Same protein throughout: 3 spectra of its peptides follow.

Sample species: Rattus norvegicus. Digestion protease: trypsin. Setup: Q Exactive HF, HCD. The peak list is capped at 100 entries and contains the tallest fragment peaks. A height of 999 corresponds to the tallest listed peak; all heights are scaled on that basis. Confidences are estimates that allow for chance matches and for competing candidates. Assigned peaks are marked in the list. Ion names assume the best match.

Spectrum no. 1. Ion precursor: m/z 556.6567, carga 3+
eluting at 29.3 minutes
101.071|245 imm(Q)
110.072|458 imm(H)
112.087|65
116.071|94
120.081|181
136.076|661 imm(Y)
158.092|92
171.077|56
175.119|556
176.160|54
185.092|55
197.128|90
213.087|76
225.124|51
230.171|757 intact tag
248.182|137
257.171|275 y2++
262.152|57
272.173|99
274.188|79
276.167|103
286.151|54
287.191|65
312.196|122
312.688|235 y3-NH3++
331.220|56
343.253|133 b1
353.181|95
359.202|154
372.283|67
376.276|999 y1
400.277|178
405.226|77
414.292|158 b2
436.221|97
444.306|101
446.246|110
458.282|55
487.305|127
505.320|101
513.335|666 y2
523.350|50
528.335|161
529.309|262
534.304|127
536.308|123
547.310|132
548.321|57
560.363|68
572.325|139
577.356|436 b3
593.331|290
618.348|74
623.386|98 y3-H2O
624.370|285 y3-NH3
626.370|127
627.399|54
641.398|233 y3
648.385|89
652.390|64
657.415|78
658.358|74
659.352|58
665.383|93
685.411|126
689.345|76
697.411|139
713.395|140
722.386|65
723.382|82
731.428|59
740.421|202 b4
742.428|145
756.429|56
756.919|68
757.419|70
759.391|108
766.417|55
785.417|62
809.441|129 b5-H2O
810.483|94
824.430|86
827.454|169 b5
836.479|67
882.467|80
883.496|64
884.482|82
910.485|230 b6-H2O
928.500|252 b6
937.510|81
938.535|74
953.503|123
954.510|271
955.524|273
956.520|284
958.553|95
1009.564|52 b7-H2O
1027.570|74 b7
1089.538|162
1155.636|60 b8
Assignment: [TMT6plex]-LAYYSTVQHK[TMT6plex] (confidence 99%)

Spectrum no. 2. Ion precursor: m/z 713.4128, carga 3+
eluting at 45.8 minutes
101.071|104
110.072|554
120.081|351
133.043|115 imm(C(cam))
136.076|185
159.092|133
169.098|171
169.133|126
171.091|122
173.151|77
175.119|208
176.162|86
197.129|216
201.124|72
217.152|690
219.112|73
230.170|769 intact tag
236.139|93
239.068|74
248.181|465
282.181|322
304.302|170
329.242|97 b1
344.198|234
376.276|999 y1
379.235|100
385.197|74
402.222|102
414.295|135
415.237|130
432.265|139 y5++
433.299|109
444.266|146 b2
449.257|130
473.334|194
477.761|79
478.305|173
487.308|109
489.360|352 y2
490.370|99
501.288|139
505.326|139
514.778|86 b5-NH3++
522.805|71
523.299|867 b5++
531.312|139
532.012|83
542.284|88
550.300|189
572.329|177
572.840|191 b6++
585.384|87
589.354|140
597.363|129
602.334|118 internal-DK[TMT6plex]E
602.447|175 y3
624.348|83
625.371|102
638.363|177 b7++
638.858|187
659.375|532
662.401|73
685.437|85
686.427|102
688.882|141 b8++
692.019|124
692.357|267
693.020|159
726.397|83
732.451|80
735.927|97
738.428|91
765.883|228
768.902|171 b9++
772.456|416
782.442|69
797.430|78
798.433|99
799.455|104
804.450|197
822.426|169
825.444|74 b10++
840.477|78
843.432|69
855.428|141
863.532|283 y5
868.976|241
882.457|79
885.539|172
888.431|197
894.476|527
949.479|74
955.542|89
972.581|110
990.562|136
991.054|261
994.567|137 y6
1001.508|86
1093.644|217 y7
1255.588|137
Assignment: [TMT6plex]-VDK[TMT6plex]EDVMTC[Carbamidomethyl]LIK[TMT6plex] (confidence 99%)

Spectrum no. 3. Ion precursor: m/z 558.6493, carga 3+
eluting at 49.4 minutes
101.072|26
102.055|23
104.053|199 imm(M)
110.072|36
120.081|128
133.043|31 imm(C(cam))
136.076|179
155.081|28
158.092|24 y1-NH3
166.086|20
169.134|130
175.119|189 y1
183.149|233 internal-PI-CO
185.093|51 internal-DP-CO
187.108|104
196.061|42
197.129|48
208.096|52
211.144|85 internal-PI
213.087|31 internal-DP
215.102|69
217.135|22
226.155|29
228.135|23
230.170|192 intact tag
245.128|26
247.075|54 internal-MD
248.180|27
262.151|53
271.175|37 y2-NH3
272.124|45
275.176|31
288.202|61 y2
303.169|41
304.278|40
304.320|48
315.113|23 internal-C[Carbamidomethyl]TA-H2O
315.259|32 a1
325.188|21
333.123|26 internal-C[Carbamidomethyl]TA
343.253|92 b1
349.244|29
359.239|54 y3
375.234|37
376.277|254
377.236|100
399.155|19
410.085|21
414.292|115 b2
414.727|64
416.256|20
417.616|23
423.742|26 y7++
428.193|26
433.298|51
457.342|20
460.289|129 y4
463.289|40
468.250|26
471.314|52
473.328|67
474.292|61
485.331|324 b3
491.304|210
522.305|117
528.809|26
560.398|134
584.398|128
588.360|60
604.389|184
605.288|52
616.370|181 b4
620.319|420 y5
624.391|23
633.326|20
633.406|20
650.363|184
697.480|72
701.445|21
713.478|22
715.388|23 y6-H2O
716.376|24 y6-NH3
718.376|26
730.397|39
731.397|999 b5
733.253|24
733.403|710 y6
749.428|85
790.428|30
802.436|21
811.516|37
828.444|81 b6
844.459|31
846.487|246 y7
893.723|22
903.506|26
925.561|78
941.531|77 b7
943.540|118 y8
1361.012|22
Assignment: [TMT6plex]-IAAMDPIIC[Carbamidomethyl]TALR (confidence 99%)

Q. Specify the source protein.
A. 4'-phosphopantetheine phosphatase (Pank4, Q923S8).

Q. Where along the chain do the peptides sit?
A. LAYYSTVQHK (48-57), VDKEDVMTCLIK (142-153), IAAMDPIICTALR (672-684).

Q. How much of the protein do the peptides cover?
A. Out of 773 residues, 35; that is 5%.